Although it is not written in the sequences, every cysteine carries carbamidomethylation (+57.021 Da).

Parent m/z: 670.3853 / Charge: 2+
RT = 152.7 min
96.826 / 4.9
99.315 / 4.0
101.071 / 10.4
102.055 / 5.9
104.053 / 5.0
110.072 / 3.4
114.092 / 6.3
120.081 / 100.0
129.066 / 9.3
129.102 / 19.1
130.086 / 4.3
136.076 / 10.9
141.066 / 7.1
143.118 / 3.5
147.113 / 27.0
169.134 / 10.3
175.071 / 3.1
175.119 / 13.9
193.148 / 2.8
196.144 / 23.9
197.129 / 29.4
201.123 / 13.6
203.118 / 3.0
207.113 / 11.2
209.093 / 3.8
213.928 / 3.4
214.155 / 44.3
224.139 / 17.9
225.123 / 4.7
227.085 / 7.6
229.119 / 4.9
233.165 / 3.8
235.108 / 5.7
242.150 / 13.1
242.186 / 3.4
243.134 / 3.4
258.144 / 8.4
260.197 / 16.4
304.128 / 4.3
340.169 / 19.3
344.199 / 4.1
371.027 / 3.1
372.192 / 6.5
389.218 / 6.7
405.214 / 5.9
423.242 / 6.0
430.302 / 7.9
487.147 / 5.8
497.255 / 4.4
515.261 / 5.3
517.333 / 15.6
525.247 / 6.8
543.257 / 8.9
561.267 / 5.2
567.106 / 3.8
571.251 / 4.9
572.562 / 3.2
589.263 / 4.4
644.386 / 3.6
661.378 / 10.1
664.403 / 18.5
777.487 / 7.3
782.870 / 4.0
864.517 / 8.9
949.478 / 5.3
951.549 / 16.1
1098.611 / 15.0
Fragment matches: y1 at 147.113 | y2 at 260.197 | y4 at 430.302 | y5 at 517.333 | y6 at 664.403 | y7 at 777.487 | y8 at 864.517 | y9 at 951.549 | y10 at 1098.611 | b2 at 242.150 | b3 at 389.218 | y1-18 at 129.102 | y1-17 at 130.086 | y2-18 at 242.186 | b2-18 at 224.139 | b2-17 at 225.123 | b3-17 at 372.192 | b9-18 at 949.478 | a1 at 101.071 | a2 at 214.155 | precursor-18^2 at 661.378 | internal SS at 175.071 | internal SL at 201.123 | internal FS-28 at 207.113 | internal FS at 235.108 | internal SGI at 258.144 | internal LFSG at 405.214 | F immonium at 120.081
Potential peptides:
  QLFSSLFSGILK 99%
PTMs: none; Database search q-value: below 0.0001; Residues whose order the peaks leave open: Q1-L2, G9-I10

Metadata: Species listed for the study: Escherichia coli and Homo sapiens. Sample details: strain: A549; material: cells; treatment: 4% formaldehyde fixation + 0.1% Triton X-100 permeabilization; dose: 1 mM labeling reagent; time: 30 min labeling; medium: Ham's F-12K with 10% FBS. Proteolysis: trypsin. Fragmentation: HCD; instrument: Orbitrap Eclipse.